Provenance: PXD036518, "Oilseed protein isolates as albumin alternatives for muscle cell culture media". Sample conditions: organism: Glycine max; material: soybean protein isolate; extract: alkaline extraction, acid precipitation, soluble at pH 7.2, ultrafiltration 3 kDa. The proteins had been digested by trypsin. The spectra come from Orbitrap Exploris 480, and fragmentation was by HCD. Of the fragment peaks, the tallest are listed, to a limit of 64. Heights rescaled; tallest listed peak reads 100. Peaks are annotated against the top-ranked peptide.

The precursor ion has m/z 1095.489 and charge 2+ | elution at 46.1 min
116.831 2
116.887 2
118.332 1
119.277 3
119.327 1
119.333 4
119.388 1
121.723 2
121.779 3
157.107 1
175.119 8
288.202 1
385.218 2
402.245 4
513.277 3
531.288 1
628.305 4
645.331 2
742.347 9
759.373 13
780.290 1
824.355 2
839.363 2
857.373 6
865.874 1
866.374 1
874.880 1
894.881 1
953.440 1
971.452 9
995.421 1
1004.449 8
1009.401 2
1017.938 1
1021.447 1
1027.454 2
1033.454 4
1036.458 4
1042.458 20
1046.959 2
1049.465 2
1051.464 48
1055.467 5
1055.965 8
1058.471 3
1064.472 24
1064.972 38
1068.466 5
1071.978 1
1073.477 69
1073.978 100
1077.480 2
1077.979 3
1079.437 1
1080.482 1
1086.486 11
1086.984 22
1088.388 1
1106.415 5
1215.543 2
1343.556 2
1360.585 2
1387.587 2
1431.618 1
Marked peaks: y1 = 175.12; y2 = 288.20; y3 = 402.25; y4 = 531.29; y5 = 645.33; y6 = 759.37; y8 = 1009.40; y13++ = 824.36; y14++ = 874.88; b13 = 1431.62; y1-H2O = 157.11; y3-NH3 = 385.22; y4-H2O = 513.28; y5-NH3 = 628.31; y6-NH3 = 742.35; y9-NH3 = 1106.42; y14-H2O++ = 865.87; y14-NH3++ = 866.37; parent-H2O++ = 1086.49; parent-NH3++ = 1086.98
Matches: {"VPSGTTYYVVNPDNNENLR with a calcium ion in place of two protons (+37.947 Da); the site is not settled": 0.90}